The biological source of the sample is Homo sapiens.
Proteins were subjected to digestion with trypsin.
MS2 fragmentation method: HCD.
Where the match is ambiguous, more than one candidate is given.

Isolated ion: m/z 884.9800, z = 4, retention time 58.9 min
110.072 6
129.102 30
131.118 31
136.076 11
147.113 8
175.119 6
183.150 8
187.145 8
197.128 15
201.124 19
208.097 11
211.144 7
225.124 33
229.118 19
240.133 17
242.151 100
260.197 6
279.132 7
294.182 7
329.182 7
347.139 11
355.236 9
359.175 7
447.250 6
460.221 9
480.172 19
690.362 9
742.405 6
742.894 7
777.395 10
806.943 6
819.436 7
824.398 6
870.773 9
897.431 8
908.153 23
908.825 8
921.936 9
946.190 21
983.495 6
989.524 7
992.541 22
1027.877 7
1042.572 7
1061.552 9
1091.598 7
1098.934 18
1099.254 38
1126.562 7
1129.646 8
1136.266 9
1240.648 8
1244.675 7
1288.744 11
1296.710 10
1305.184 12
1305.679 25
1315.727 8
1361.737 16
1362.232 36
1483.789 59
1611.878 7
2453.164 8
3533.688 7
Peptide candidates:
1. LQLTNMIIEGGHFTLGAQKPAADADLQLSEILK as its M+1 isotope [85%]
2. other [15%]
Calculated mass: 3534.8756 Da; Matched intensity: 54%; Backbone bonds with an ion: 14 of 32; Source protein: Chromodomain-helicase-DNA-binding protein 1-like (CHD1L, Q86WJ1); Species: Homo sapiens; Precursor neutral mass: 3535.891 Da (M+1 peak); Stretches of unproven order: L1-Q2, T4-N5, M6-I7, G10-Q18, P20-A21, A24-E30
Peaks accounted for: {"imm(H)": 110.072, "y1-18": 129.102, "y1": 147.113, "y3^2+": 187.145, "b2-17": 225.124, "internal-PAA": 240.133, "b2": 242.151, "y2": 260.197, "internal-LTN": 329.182, "internal-TNM": 347.139, "b3": 355.236, "internal-NMI": 359.175, "internal-LTNM": 460.221, "y14^2+": 742.405, "y26^3+": 908.153, "y28^3+": 989.524, "y31^3+": 1098.934, "y10": 1129.646, "y24^2+": 1240.648, "y11": 1244.675, "y25^2+": 1305.184, "y25^2+ 13C": 1305.679, "y12": 1315.727, "y26^2+": 1361.737, "y26^2+ 13C": 1362.232, "y14": 1483.789, "y15": 1611.878}